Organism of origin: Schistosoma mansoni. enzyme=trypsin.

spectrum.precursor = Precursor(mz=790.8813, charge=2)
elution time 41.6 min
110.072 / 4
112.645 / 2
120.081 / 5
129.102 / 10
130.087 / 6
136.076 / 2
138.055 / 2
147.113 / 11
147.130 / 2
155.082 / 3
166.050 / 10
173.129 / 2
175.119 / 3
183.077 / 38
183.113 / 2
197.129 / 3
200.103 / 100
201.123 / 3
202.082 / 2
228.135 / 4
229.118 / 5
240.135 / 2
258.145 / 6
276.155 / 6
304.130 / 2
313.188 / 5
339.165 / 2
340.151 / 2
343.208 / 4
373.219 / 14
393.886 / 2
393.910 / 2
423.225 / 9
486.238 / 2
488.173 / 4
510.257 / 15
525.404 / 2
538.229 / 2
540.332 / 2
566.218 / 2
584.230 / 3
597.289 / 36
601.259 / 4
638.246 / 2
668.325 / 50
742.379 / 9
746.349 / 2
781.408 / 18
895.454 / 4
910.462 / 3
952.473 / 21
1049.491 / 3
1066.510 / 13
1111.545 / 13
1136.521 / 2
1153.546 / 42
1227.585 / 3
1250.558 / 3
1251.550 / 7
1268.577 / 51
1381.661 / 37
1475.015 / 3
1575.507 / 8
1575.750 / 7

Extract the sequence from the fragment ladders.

The precursor is at m/z 790.8813, its charge is 2+, and its neutral mass is 1579.748 Da.

y-ion series, C-terminus onward, starting at 19.018 (water plus a proton):
y1 147.113: +128.095 = K
y2 276.155: +129.042 = E
y3 423.225: +147.070 = F
y4 510.257: +87.032 = S
y5 597.289: +87.032 = S
y6 668.325: +71.036 = A
y7 781.408: +113.083 = L/I
y8 895.454: +114.046 = N
y9 952.473: +57.019 = G
y10 1066.510: +114.037 = N
y11 1153.546: +87.036 = S
y12 1268.577: +115.031 = D
y13 1381.661: +113.084 = L/I
Last y ion to whole peptide (MH+): 199.09 = a gap (could be A + Q, in either order)

From a start of one proton (1.007), the b ions read from the N-terminal end:
b2 200.103: +199.096 = a gap (could be A + Q, in either order)
b3 313.188: +113.085 = L/I

Partial sequence: [199.096]LDSNGNLASSFEK. Read L as L or I.

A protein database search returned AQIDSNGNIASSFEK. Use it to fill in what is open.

AQ accounts for the 199.096 gap (calc. 199.096).
Peptide mass: 1579.748 Da (calculated).

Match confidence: firm, 99%
Fragment matches:
* 147.113 = y1
* 276.155 = y2
* 423.225 = y3
* 510.257 = y4
* 597.289 = y5
* 668.325 = y6
* 781.408 = y7
* 895.454 = y8
* 952.473 = y9
* 1066.510 = y10
* 1153.546 = y11
* 1268.577 = y12
* 1381.661 = y13
* 200.103 = b2
* 313.188 = b3
* 129.102 = y1-H2O
* 130.087 = y1-NH3
* 258.145 = y2-H2O
* 1049.491 = y10-NH3
* 1136.521 = y11-NH3
* 1250.558 = y12-H2O
* 1251.550 = y12-NH3
* 183.077 = b2-NH3
* 201.123 = internal ID-CO
* 202.082 = internal SN
* 228.135 = internal NI
* 229.118 = internal ID
* 120.081 = imm. F